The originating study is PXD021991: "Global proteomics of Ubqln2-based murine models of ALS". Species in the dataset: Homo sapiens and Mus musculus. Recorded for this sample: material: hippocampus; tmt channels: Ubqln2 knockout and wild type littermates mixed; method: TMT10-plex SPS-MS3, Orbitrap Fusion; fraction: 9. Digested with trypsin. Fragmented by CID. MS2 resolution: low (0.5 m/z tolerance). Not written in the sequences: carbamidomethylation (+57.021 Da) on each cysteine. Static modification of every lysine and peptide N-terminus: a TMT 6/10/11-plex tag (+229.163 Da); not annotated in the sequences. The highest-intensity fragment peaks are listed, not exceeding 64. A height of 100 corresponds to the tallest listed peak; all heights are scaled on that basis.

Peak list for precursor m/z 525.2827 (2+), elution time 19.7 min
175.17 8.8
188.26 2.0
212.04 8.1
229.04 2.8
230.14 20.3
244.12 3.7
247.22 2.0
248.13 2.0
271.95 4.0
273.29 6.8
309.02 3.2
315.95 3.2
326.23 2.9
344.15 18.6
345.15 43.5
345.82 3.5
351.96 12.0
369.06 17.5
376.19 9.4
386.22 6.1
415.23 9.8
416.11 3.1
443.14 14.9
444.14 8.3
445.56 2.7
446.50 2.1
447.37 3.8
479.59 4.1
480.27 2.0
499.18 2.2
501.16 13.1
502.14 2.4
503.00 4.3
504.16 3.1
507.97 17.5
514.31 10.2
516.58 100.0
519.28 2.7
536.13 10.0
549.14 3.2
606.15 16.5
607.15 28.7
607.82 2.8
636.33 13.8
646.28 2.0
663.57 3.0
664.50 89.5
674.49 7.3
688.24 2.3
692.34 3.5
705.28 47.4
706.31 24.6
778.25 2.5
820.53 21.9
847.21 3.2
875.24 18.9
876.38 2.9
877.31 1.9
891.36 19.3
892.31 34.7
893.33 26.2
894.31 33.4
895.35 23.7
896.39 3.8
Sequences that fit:
1. DVGYPNR - high
Explained intensity: 48% | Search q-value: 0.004 | Stretches of unproven order: P5-N6
Annotated peaks: 175.17 y1, 271.95 y2-NH3, 345.15 b1, 369.06 y3-NH3, 386.22 y3, 501.16 b3, 502.14 b3 M+1, 516.58 prec-H2O++, 549.14 y4, 606.15 y5, 646.28 b4-H2O, 664.50 b4, 688.24 y6-NH3, 705.28 y6, 706.31 y6 M+1, 875.24 b6, 876.38 b6 M+1